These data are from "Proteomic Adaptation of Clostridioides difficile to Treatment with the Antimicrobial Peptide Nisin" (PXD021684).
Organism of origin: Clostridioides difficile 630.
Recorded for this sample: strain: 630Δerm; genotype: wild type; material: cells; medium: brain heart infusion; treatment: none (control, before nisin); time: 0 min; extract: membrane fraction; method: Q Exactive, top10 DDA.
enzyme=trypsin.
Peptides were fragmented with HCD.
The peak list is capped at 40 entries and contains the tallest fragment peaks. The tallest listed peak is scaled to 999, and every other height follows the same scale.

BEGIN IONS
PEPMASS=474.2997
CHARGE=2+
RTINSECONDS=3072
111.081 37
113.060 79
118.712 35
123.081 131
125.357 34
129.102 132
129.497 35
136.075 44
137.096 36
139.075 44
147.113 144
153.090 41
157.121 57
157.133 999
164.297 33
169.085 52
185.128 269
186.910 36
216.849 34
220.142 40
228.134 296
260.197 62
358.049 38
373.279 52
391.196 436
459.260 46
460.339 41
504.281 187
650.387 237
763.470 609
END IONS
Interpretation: AILNYLLK (98%)
Error: -0.3 ppm | Share of listed intensity explained: 80% | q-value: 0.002 | Protein: Sodium:phosphate symporter (CD630_32860, Q180D0) | Organism: Clostridioides difficile | Residues the ladder does not order: A1-I2, N4-Y5
Fragment matches: y1-H2O 129.10; immonium Y 136.08; y1 147.11; a2 157.13; b2 185.13; int. LN 228.13; y2 260.20; y3 373.28; int. LNY 391.20; int. ILNY 504.28; y5 650.39; y6 763.47